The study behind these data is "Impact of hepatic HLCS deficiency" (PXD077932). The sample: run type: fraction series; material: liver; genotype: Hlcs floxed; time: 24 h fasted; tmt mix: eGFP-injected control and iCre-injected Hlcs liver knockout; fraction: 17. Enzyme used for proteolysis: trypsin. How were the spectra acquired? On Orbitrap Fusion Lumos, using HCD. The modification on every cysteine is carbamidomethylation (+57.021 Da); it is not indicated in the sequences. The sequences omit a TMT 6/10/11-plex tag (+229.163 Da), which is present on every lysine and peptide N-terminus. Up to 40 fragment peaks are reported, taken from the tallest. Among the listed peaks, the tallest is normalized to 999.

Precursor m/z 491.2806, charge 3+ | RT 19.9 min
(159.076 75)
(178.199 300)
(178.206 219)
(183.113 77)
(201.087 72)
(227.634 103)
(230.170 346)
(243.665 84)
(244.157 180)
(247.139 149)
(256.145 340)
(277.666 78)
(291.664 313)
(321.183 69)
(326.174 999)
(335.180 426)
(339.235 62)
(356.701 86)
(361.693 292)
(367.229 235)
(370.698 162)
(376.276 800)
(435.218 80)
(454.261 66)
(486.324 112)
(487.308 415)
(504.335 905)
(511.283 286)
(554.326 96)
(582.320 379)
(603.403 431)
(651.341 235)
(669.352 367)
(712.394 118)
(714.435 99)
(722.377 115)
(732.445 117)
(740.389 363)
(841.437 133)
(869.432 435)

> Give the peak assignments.
376.276 = y1 +K, 504.335 = y2 +Q, 603.403 = y3 +V, 732.445 = y4 +E, 367.229 = b1 +H, 454.261 = b2 +S, 227.634 = b2²⁺, 511.283 = b3 +G, 256.145 = b3²⁺, 582.320 = b4 +A, 291.664 = b4²⁺, 669.352 = b5 +S, 335.180 = b5²⁺, 740.389 = b6 +A, 370.698 = b6²⁺, 869.432 = b7 +E, 435.218 = b7²⁺, 486.324 = y2-H2O, 487.308 = y2-NH3, 244.157 = y2-NH3²⁺, 714.435 = y4-H2O, 247.139 = b3-H2O²⁺, 651.341 = b5-H2O, 326.174 = b5-H2O²⁺, 722.377 = b6-H2O, 361.693 = b6-H2O²⁺, 339.235 = a1, 554.326 = a4, 712.394 = a6, 841.437 = a7, 159.076 = int. AS, 201.087 = int. AE, 230.170 = intact tag

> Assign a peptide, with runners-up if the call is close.
HSGASAEVQK, probability 0.99

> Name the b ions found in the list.
b1, b2, b3, b4, b5, b6 and b7.

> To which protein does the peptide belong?
DnaJ homolog subfamily C member 7 (Dnajc7, Q9QYI3), residues 413 to 422.

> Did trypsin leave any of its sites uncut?
None present.